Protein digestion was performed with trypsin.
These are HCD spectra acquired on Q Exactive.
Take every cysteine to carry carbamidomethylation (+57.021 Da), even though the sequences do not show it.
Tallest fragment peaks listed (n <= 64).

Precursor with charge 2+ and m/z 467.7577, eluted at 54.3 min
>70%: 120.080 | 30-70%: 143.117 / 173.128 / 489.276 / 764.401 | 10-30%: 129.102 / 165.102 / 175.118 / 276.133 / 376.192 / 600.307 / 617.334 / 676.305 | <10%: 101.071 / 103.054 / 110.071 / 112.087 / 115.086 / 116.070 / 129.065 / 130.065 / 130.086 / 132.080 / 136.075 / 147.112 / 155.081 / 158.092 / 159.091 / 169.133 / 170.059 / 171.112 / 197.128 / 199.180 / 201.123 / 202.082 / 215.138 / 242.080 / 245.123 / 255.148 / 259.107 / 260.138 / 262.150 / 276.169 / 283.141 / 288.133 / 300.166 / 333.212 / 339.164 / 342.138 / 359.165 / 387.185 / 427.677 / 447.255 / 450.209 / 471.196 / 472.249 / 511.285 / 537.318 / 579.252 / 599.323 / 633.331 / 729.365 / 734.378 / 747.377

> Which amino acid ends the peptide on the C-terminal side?
Arginine, written R.

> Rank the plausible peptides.
GIFQINSR (almost certain, 99%)

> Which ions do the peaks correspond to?
y1 175.118 | y2 262.150 | y3 376.192 | y4 489.276 | y5 617.334 | y6 764.401 | b2 171.112 | y1-NH3 158.092 | y2-NH3 245.123 | y3-NH3 359.165 | y4-NH3 472.249 | y5-H2O 599.323 | y5-NH3 600.307 | y6-NH3 747.377 | b3-H2O 300.166 | a2 143.117 | int(NS) 202.082 | int(FQ) 276.133 | immonium Q 101.071 | immonium R-NH3 112.087 | immonium F 120.080

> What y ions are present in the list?
y1, y2, y3, y4, y5 and y6.

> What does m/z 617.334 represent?
The ion y5 accounts for m/z 617.334: the last 5 residues (QINSR), charge 1+.